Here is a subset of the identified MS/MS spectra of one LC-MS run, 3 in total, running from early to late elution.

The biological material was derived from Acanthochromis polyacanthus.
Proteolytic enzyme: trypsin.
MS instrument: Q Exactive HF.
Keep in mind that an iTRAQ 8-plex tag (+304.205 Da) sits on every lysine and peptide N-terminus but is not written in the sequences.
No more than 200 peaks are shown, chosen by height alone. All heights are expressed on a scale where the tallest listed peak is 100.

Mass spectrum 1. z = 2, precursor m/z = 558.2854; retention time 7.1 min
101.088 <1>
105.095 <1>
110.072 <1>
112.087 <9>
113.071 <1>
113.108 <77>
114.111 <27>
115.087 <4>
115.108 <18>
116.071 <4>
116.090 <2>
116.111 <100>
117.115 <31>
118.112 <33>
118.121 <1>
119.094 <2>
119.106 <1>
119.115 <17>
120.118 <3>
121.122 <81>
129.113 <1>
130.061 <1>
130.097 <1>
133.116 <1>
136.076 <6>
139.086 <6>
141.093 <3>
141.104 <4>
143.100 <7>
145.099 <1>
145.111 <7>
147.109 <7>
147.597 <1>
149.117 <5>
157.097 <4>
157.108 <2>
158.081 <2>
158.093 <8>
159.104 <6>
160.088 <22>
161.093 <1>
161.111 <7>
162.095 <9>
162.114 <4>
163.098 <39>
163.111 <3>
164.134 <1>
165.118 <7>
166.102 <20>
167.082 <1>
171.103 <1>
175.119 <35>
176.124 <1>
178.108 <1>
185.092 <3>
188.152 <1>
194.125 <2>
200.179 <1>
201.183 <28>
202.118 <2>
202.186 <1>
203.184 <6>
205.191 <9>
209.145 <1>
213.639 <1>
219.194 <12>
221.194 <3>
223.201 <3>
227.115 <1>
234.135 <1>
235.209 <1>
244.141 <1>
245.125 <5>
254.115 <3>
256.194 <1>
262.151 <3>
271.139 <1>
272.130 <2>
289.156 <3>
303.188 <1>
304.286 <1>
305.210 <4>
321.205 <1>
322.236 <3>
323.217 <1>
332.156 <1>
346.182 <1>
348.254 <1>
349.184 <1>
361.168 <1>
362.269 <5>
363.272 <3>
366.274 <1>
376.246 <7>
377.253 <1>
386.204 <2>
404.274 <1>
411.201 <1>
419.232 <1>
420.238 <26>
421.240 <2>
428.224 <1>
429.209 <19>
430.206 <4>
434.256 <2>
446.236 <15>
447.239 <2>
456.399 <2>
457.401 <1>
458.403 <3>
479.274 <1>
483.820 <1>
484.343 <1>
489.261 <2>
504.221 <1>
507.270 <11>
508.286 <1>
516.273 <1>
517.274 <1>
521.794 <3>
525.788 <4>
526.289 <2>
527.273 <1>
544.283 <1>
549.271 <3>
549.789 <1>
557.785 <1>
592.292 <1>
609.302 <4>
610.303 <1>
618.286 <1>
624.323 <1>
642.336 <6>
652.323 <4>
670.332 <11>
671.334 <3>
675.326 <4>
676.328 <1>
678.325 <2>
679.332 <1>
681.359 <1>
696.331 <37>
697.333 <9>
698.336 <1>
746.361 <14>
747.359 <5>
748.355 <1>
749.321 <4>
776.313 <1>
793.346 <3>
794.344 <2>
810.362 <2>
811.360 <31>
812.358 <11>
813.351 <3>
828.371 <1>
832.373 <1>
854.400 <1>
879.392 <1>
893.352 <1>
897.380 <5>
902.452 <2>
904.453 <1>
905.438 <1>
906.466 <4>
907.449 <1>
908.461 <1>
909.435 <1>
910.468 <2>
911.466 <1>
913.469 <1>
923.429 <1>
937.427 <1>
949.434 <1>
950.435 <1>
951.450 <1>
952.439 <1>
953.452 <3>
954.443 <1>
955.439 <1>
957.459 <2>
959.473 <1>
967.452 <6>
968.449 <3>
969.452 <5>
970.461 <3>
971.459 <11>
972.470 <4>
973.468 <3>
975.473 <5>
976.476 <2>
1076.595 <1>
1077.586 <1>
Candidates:
1. DSYPSSR, 0.98
PTMs: only the fixed ones; Intensity explained: 56%; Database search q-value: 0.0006; Protein match: RNA binding motif protein X-linked (A0A3Q1ELW0); Taxon: Acanthochromis polyacanthus; Order taken from the database: none
Interpreted peaks:
  116.111 reporter
  121.122 reporter
  113.108 reporter
  696.331 y6
  175.119 y1
  118.112 reporter
  117.115 reporter
  114.111 reporter
  420.238 b1
  429.209 y4-NH3
  115.108 reporter
  119.115 reporter
  446.236 y4
  507.270 b2
  670.332 b3
  697.333 y6 M+1
  112.087 imm. R-NH3
  158.093 y1-NH3
  642.336 a3
  136.076 imm. Y
  245.125 y2-NH3
  652.323 b3-H2O
  609.302 y5
  305.210 cleaved tag
  671.334 b3 M+1
  120.118 reporter
  262.151 y2
  678.325 y6-H2O
  489.261 b2-H2O
  447.239 y4 M+1
  421.240 b1 M+1
  157.108 y1-H2O
  119.106 reporter
  332.156 y3-NH3
  698.336 y6 M+2
  428.224 y4-H2O
  244.141 y2-H2O
  118.121 reporter
  129.113 imm. R
  349.184 y3
  610.303 y5 M+1
  679.332 y6-H2O M+1
  479.274 a2
  176.124 y1 M+1

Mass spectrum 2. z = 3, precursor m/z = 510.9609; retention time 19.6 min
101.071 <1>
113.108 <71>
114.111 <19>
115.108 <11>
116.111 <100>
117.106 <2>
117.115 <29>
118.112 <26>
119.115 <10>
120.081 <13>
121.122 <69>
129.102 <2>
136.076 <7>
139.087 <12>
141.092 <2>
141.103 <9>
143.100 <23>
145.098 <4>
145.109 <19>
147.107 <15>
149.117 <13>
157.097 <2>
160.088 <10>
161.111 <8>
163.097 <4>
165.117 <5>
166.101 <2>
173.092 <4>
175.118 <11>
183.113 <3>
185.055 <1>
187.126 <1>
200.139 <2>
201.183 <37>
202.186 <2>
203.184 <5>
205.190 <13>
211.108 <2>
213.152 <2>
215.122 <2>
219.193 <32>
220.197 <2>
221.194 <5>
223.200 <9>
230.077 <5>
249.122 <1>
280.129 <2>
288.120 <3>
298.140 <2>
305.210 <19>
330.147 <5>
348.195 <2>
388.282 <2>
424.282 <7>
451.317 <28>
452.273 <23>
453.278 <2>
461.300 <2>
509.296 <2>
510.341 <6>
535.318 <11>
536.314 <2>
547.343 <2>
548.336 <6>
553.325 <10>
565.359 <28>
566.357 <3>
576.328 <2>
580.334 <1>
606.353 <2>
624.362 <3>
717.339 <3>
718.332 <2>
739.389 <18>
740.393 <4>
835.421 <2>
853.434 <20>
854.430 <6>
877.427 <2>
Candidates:
1. FTADNLNK, 0.99
PTMs: only the fixed ones; Intensity explained: 62%; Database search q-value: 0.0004; Protein match: Serine--tRNA ligase, cytoplasmic (A0A3Q1EGF7); Taxon: Acanthochromis polyacanthus; Order taken from the database: none
Interpreted peaks:
  116.111 reporter
  113.108 reporter
  121.122 reporter
  117.115 reporter
  565.359 y2
  451.317 y1
  118.112 reporter
  452.273 b1
  853.434 b5
  305.210 cleaved tag
  114.111 reporter
  739.389 b4
  115.108 reporter
  535.318 b2-H2O
  119.115 reporter
  553.325 b2
  424.282 a1
  854.430 b5 M+1
  548.336 y2-NH3
  740.393 b4 M+1
  566.357 y2 M+1
  288.120 internal-TAD
  624.362 b3
  453.278 b1 M+1
  835.421 b5-H2O
  606.353 b3-H2O
  117.106 reporter

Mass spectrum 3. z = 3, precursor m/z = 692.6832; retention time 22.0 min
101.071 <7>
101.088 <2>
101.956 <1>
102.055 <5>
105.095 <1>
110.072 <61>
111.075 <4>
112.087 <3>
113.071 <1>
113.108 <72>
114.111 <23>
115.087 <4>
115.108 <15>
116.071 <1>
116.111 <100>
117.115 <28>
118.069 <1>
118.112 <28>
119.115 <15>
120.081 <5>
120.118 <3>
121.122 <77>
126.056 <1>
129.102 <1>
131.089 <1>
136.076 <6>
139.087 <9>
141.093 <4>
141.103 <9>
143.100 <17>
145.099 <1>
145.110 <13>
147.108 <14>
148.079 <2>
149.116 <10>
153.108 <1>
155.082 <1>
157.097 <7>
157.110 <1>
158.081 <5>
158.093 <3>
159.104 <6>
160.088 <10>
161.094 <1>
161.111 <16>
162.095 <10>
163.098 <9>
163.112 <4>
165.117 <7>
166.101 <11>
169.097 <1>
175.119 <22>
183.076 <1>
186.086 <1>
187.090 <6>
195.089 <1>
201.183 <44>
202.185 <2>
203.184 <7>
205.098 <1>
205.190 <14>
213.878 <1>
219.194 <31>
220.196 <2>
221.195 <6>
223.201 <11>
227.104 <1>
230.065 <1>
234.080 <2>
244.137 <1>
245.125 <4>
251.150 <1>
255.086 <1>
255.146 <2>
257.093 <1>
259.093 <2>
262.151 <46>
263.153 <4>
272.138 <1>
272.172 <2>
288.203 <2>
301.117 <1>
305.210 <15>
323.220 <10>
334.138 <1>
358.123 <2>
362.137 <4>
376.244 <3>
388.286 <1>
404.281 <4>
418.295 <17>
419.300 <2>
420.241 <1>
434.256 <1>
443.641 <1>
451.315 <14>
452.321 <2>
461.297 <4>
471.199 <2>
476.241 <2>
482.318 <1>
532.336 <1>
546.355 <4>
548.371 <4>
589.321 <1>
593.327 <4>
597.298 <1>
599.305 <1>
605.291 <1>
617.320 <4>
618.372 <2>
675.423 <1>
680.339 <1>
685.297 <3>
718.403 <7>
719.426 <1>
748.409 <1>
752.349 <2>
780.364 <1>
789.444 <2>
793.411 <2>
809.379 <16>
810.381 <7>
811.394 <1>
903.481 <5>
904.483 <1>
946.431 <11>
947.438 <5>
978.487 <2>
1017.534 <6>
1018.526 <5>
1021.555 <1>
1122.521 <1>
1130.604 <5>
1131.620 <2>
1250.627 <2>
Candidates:
1. LQGDANNLHGFEVDSR, 0.99
PTMs: only the fixed ones; Intensity explained: 60%; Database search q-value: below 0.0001; Protein match: DNA-directed RNA polymerases I, II, and III subunit RPABC3 (A0A3Q1FWX9); Taxon: Acanthochromis polyacanthus; Order taken from the database: G3-D4, V13-D14
Interpreted peaks:
  116.111 reporter
  121.122 reporter
  113.108 reporter
  110.072 imm. H
  262.151 y2
  117.115 reporter
  118.112 reporter
  114.111 reporter
  175.119 y1
  418.295 b1
  809.379 y7
  119.115 reporter
  305.210 cleaved tag
  115.108 reporter
  946.431 y8
  810.381 y7 M+1
  101.071 imm. Q
  718.403 b4
  1017.534 b7
  947.438 y8 M+1
  1130.604 b8
  102.055 imm. E
  903.481 b6
  546.355 b2
  263.153 y2 M+1
  245.125 y2-NH3
  111.075 imm. H M+1
  158.093 y1-NH3
  120.118 reporter
  112.087 imm. R-NH3
  752.349 y6
  789.444 b5
  476.241 y4
  1250.627 b9-NH3
  471.199 internal-HGFE
  419.300 b1 M+1
  605.291 y5
  334.138 internal-GFE
  904.483 b6 M+1
  157.110 y1-H2O
  244.137 y2-H2O